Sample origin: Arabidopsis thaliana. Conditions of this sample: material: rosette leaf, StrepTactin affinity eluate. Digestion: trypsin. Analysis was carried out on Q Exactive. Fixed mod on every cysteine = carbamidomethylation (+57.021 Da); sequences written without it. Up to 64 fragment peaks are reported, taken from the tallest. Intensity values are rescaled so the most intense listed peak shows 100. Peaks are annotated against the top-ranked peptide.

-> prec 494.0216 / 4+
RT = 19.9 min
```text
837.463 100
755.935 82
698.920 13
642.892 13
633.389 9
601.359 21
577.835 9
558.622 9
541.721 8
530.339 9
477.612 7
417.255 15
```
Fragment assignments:
| m/z | ion |
|---|---|
| 417.255 | y3 |
| 530.339 | y4 |
| 698.920 | y12++ |
| 755.935 | y13++ |
| 837.463 | y14++ |
Interpretation: VAEYNNIRGQLNAINRK (high, 90%)
Mods: none | Molecular formula: C84H141N29O26 | Mass error: -1.5 ppm | Share of listed intensity explained: 74%